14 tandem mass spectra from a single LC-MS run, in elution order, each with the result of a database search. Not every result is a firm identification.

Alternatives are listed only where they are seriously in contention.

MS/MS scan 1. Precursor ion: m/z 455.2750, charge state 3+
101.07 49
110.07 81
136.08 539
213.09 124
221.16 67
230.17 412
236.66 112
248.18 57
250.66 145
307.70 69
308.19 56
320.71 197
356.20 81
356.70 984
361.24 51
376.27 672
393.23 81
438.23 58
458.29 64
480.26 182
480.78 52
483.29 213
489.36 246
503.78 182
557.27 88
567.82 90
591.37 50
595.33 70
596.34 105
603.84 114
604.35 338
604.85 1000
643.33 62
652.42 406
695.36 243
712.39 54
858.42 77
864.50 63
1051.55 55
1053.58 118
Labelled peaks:
376.27	y1 +K(tmt)
489.36	y2 +L
652.42	y3 +Y
864.50	y5 +PD
250.66	b2^2 +(tmt)-NR
712.39	b4 +PD
356.70	b4^2
438.23	b5^2 +Y
483.29	b2-17
695.36	b4-17
858.42	b5-17
213.09	PD internal
136.08	Imm-Y
230.17	intact tag
Top candidate: (tmt)-NRPDYLK(tmt), 0.95
Modifications: a TMT 6/10/11-plex tag on the N-terminus and a TMT 6/10/11-plex tag on K7
Stretches of unproven order: N1-R2, P3-D4

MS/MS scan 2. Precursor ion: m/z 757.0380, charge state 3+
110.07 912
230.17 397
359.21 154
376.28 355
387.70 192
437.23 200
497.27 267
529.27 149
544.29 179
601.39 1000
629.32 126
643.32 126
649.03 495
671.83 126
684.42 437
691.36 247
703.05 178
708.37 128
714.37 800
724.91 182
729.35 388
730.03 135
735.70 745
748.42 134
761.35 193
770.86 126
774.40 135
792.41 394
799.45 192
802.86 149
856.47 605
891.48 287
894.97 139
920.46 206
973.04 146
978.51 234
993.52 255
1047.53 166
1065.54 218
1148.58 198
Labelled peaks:
376.28	y1 +K(tmt)
601.39	y3 +PQ
748.42	y4 +M(ox)
920.46	y6 +GD
529.27	y7^2 +H
359.21	b1 +(tmt)-E
544.29	b3 +AN
691.36	b4 +F
792.41	b5 +T
891.48	b6 +V
978.51	b7 +S
1065.54	b8 +S
761.35	b12^2
684.42	y4-64
799.45	y5-64
856.47	y6-64
497.27	y7-64^2
774.40	b5-18
1047.53	b8-18
1148.58	b9-64
735.70	p-64^3
110.07	Imm-H
230.17	intact tag
Top candidate: (tmt)-EANFTVSSM(ox)HGDM(ox)PQK(tmt), 0.99
Modifications: a TMT 6/10/11-plex tag on the N-terminus, oxidation on M9, oxidation on M13 and a TMT 6/10/11-plex tag on K16
Stretches of unproven order: A2-N3, G11-D12, P14-Q15

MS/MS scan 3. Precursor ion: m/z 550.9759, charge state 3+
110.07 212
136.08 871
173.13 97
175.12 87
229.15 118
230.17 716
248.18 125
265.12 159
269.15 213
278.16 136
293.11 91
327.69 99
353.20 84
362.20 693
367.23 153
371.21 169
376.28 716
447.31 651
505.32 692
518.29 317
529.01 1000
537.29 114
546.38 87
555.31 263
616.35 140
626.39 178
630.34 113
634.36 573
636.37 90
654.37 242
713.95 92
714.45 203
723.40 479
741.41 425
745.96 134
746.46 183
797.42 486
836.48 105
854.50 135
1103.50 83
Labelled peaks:
376.28	y1 +K(tmt)
505.32	y2 +E
634.36	y3 +E
797.42	y4 +Y
367.23	b1 +(tmt)-H
555.31	b3 +TS
278.16	b3^2
654.37	b4 +V
327.69	b4^2
741.41	b5 +S
371.21	b5^2
854.50	b6 +I
616.35	y3-18
537.29	b3-18
269.15	b3-18^2
636.37	b4-18
723.40	b5-18
362.20	b5-18^2
836.48	b6-18
265.12	YE-28 internal
293.11	YE internal
110.07	Imm-H
136.08	Imm-Y
230.17	intact tag
Top candidate: (tmt)-HTSVSIYEEK(tmt), 0.99
Modifications: a TMT 6/10/11-plex tag on the N-terminus and a TMT 6/10/11-plex tag on K10
Stretches of unproven order: T2-S3

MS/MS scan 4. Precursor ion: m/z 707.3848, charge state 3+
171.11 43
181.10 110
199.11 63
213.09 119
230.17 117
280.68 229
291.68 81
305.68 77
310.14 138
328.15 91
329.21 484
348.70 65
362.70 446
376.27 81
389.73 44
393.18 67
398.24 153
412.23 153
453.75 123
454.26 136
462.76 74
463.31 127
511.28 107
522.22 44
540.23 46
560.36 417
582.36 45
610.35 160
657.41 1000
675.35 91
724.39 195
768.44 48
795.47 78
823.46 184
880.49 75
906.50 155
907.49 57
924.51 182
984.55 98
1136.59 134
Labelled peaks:
376.27	y1 +K(tmt)
463.31	y2 +S
560.36	y3 +P
280.68	y3^2
657.41	y4 +P
329.21	y4^2
984.55	y7 +PTE
454.26	b2 +(tmt)-SH
511.28	b3 +G
610.35	b4 +V
305.68	b4^2
724.39	b5 +N
362.70	b5^2
823.46	b6 +V
412.23	b6^2
924.51	b7 +T
462.76	b7^2
1136.59	b9 +PD
768.44	y5-18
906.50	b7-18
907.49	b7-17
453.75	b7-18^2
582.36	a4
795.47	a6
171.11	TP-28 internal
181.10	TP-18 internal
199.11	TP internal
213.09	PD internal
310.14	PDP internal
328.15	PTE internal
540.23	PDPTE internal
230.17	intact tag
Top candidate: (tmt)-SHGVNVTPDPTEPPSK(tmt), 0.99
Modifications: a TMT 6/10/11-plex tag on the N-terminus and a TMT 6/10/11-plex tag on K16
Stretches of unproven order: S1-H2, P8-D9, P10-E12

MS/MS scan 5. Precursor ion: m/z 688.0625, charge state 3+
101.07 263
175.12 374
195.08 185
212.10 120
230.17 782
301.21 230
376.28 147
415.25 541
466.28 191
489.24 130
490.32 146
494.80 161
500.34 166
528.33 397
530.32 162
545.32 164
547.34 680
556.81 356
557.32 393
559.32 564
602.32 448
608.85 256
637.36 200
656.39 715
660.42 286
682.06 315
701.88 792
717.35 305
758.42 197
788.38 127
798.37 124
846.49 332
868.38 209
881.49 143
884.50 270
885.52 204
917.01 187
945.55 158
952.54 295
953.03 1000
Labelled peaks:
376.28	y1 +K(tmt)
490.32	y3 +GG
547.34	y4 +G
660.42	y5 +I
846.49	y7 +GE
945.55	y8 +V
602.32	y10^2 +EE
881.49	y14^2
301.21	b1 +(tmt)-A
494.80	b6^2
559.32	b7^2 +E
608.85	b8^2 +V
637.36	b9^2 +G
701.88	b10^2 +E
758.42	b11^2 +I
530.32	y4-17
682.06	p-18^3
230.17	intact tag
Top candidate: (tmt)-AGSK(tmt)GEEVGEIGGGK(tmt), 0.99
Modifications: a TMT 6/10/11-plex tag on the N-terminus, a TMT 6/10/11-plex tag on K4 and a TMT 6/10/11-plex tag on K15
Stretches of unproven order: G2-G5

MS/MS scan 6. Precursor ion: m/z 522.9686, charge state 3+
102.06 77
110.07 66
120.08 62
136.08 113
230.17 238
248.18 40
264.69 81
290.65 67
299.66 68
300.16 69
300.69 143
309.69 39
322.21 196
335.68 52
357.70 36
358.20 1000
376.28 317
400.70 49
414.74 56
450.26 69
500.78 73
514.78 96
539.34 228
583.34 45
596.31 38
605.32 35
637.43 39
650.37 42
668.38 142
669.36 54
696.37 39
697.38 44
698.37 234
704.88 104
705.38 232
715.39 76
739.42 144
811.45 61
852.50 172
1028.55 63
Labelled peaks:
376.28	y1 +K(tmt)
539.34	y2 +Y
668.38	y3 +E
739.42	y4 +A
852.50	y5 +I
300.69	b3^2 +(tmt)-VRD
715.39	b4 +D
358.20	b4^2
414.74	b5^2 +I
450.26	b6^2 +A
1028.55	b7 +E
514.78	b7^2
596.31	b8^2 +Y
650.37	y3-18
583.34	b3-17
697.38	b4-18
698.37	b4-17
811.45	b5-17
102.06	Imm-E
136.08	Imm-Y
230.17	intact tag
Top candidate: (tmt)-VRDDIAEYK(tmt), 0.99
Modifications: a TMT 6/10/11-plex tag on the N-terminus and a TMT 6/10/11-plex tag on K9
Stretches of unproven order: V1-D3

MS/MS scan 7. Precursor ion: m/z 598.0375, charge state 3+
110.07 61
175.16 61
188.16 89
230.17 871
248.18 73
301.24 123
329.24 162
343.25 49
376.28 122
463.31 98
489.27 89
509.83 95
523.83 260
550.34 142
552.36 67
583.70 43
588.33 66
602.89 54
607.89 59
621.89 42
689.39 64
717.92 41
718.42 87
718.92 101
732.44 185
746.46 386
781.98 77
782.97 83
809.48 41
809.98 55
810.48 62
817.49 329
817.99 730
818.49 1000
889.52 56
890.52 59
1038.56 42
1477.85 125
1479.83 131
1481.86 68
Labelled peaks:
376.28	y1 +K(tmt)
463.31	y2 +S
550.34	y3 +S
746.46	y5 +PV
552.36	y6^2 +K(tmt)
602.89	y7^2 +T
732.44	y9^2 +C(cam)V
329.24	b1 +(tmt)-V
489.27	b2 +C(cam)
588.33	b3 +V
689.39	b4 +T
523.83	b5^2 +K(tmt)
621.89	b7^2 +PV
301.24	a1
230.17	intact tag
Top candidate: (tmt)-VC(cam)VTK(tmt)PVSSK(tmt), 0.99
Modifications: a TMT 6/10/11-plex tag on the N-terminus, carbamidomethylation on C2, a TMT 6/10/11-plex tag on K5 and a TMT 6/10/11-plex tag on K10
Stretches of unproven order: P6-V7

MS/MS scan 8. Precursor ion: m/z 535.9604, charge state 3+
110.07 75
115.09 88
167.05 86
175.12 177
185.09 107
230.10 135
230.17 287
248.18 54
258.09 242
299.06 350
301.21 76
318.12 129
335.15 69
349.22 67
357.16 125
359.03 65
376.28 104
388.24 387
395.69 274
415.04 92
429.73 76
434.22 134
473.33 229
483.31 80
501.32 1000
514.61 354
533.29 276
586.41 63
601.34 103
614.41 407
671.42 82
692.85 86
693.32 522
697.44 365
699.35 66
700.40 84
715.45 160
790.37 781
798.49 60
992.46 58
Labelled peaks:
175.12	y1 +R
335.15	y2 +C(cam)
434.22	y3 +V
533.29	y4 +V
693.32	y5 +C(cam)
790.37	y6 +P
395.69	y6^2
992.46	y8 +TT
301.21	b1 +(tmt)-A
388.24	b2 +S
501.32	b3 +I
614.41	b4 +I
715.45	b5 +T
318.12	y2-17
483.31	b3-18
697.44	b5-18
798.49	b6-18
473.33	a3
586.41	a4
230.10	PC(cam)-28 internal
258.09	PC(cam) internal
357.16	PC(cam)V internal
230.17	intact tag
Top candidate: (tmt)-ASIITTPC(cam)VVC(cam)R, 0.99
Modifications: a TMT 6/10/11-plex tag on the N-terminus, carbamidomethylation on C8 and carbamidomethylation on C11
Stretches of unproven order: none

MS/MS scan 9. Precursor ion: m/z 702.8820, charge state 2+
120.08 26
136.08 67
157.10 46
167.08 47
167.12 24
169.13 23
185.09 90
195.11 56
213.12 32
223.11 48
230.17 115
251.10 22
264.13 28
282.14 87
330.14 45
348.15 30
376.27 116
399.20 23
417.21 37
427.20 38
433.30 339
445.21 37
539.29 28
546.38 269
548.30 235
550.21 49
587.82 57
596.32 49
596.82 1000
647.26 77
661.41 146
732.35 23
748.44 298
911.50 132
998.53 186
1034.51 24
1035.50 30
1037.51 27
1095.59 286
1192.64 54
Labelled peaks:
376.27	y1 +K(tmt)
433.30	y2 +G
546.38	y3 +L
661.41	y4 +D
748.44	y5 +S
911.50	y6 +Y
998.53	y7 +S
1095.59	y8 +P
548.30	y8^2
1192.64	y9 +P
596.82	y9^2
213.12	b2 +(ac)-AV
539.29	y8-18^2
587.82	y9-18^2
195.11	b2-18
157.10	PS-28 internal
167.08	PS-18 internal
185.09	PS internal
223.11	SY-28 internal
251.10	SY internal
264.13	PPS-18 internal
282.14	PPS internal
330.14	PSY-18 internal
348.15	PSY internal
445.21	PPSY internal
550.21	PSYSD internal
647.26	PPSYSD internal
136.08	Imm-Y
230.17	intact tag
Top candidate: (ac)-AVPPSYSDLGK(tmt), 0.99
Modifications: acetylation on the N-terminus and a TMT 6/10/11-plex tag on K11
Stretches of unproven order: A1-V2

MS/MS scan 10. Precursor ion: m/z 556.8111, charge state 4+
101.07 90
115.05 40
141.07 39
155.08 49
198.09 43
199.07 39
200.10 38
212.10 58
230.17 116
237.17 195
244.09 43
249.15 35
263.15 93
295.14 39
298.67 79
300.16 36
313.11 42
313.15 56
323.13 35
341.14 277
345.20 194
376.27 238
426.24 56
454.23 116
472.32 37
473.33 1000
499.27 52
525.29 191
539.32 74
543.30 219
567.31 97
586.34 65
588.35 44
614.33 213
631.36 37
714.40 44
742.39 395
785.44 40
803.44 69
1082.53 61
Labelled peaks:
376.27	y1 +K(tmt)
473.33	y2 +P
237.17	y2^2
588.35	y3 +D
803.44	y6 +GGT
345.20	b1 +(tmt)-D
543.30	b3 +PT
614.33	b4 +A
742.39	b5 +Q
1082.53	b9
785.44	y6-18
525.29	b3-18
586.34	a4
714.40	a5
115.05	GG internal
155.08	PG internal
200.10	AQ internal
212.10	PGG internal
244.09	GGE internal
300.16	GEL internal
341.14	PGGE internal
454.23	PGGEL internal
567.31	PGGELL internal
101.07	Imm-Q
230.17	intact tag
Top candidate: (tmt)-DPTAQPGGELLLGGTDPK(tmt), 0.99
Modifications: a TMT 6/10/11-plex tag on the N-terminus and a TMT 6/10/11-plex tag on K18
Stretches of unproven order: P2-T3, P6-E9, G13-T15

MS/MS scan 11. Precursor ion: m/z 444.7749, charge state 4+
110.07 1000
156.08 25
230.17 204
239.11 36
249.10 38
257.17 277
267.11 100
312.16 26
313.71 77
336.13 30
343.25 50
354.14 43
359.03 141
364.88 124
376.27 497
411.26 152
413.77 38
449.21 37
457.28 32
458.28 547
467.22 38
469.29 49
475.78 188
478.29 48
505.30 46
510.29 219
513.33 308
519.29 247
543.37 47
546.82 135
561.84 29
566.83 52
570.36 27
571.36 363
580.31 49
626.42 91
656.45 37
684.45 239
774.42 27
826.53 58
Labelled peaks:
376.27	y1 +K(tmt)
513.33	y2 +H
257.17	y2^2
626.42	y3 +L
313.71	y3^2
826.53	y5 +SI
413.77	y5^2
478.29	y6^2 +E
546.82	y7^2 +H
364.88	y7^3
343.25	b1 +(tmt)-L
458.28	b2 +D
571.36	b3 +L
684.45	b4 +I
411.26	b5^2 +H
475.78	b6^2 +E
519.29	b7^2 +S
469.29	y6-18^2
510.29	b7-18^2
566.83	b8-18^2
543.37	a3
656.45	a4
239.11	HE-28 internal
249.10	HE-18 internal
267.11	HE internal
336.13	HES-18 internal
354.14	HES internal
467.22	IHES internal
110.07	Imm-H
230.17	intact tag
Top candidate: (tmt)-LDLIHESILHK(tmt), 0.99
Modifications: a TMT 6/10/11-plex tag on the N-terminus and a TMT 6/10/11-plex tag on K11
Stretches of unproven order: none

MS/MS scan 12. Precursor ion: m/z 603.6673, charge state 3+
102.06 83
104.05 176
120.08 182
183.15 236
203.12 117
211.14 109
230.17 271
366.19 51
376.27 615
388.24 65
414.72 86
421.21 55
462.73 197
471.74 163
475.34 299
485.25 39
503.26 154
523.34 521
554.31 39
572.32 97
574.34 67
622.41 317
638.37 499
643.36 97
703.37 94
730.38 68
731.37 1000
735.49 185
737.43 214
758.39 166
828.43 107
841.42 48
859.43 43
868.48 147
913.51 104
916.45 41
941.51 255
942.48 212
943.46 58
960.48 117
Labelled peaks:
376.27	y1 +K(tmt)
523.34	y2 +F
638.37	y3 +D
737.43	y4 +V
868.48	y5 +M
503.26	b3 +(tmt)-EGS
731.37	b5 +VE
828.43	b6 +P
941.51	b7 +I
485.25	b3-18
388.24	a2
913.51	a7
183.15	PI-28 internal
211.14	PI internal
102.06	Imm-E
104.05	Imm-M
120.08	Imm-F
230.17	intact tag
Top candidate: (tmt)-EGSVEPIMVDFK(tmt), 0.99
Modifications: a TMT 6/10/11-plex tag on the N-terminus and a TMT 6/10/11-plex tag on K12
Stretches of unproven order: E1-S3, V4-E5
Probably mixed in: (tmt)-ASPSADTTILFVK(tmt), charge 3, m/z 603.36; its peaks: y2 475.34, b4 572.32, y3 622.41, b5 643.36, y4 735.49, b6 758.39, b7 859.43, b8 960.48

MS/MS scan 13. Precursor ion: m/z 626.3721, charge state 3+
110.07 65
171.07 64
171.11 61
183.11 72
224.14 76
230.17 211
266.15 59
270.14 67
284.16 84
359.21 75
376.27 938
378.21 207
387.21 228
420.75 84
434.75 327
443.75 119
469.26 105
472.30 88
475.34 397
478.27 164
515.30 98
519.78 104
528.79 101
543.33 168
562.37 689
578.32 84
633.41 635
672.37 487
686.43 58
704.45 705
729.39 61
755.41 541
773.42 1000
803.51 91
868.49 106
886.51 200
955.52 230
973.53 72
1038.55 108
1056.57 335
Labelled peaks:
376.27	y1 +K(tmt)
475.34	y2 +V
562.37	y3 +S
633.41	y4 +A
704.45	y5 +A
803.51	y6 +V
359.21	b1 +(tmt)-E
472.30	b2 +L
543.33	b3 +A
672.37	b4 +E
773.42	b5 +T
886.51	b6 +I
973.53	b7 +S
686.43	y5-18
755.41	b5-18
868.49	b6-18
955.52	b7-18
1056.57	b8-18
171.11	VA internal
230.17	intact tag
Top candidate: (tmt)-ELAETISTVAASVK(tmt), 0.99
Modifications: a TMT 6/10/11-plex tag on the N-terminus and a TMT 6/10/11-plex tag on K14
Stretches of unproven order: none

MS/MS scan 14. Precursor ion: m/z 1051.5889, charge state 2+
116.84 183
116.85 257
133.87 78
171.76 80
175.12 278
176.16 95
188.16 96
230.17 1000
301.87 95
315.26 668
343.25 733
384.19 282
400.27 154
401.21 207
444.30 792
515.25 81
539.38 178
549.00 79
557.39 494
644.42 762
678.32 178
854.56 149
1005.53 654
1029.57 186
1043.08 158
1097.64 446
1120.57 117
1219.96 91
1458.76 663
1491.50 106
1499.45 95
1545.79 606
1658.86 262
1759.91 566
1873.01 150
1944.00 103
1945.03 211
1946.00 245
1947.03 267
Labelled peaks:
175.12	y1 +R
401.21	y3 +PE
515.25	y4 +N
678.32	y5 +Y
1005.53	y8 +LTL
1120.57	y9 +D
1458.76	y12 +PLQ
1545.79	y13 +S
1658.86	y14 +I
1759.91	y15 +T
343.25	b1 +(tmt)-I
444.30	b2 +T
557.39	b3 +I
644.42	b4 +S
854.56	b6 +PL
1097.64	b8 +QD
384.19	y3-17
539.38	b3-18
315.26	a1
1043.08	p-17^2
230.17	intact tag
Top candidate: (tmt)-ITISPLQDLTLYNPER, 0.60; else (tmt)-ITISPLQDLTIYNPER, 0.40
The I/L forms fit the peaks equally well.

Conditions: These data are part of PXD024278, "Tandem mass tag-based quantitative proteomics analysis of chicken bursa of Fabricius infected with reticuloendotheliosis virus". The sample was obtained from Gallus gallus. The study examines how reticuloendotheliosis virus infection changes the proteome of the chicken bursa of Fabricius over time. Uninfected control chickens were compared with chickens 7, 14, 21 and 28 days after intraperitoneal infection, three chickens per group, using TMT labelling with all groups pooled in each multiplexed set. Experimental condition: strain: specific-pathogen-free chicken; material: bursa of Fabricius; fraction: 8. Digestion protease: trypsin. Tandem mass spectra were obtained on Q Exactive Plus by means of HCD fragmentation.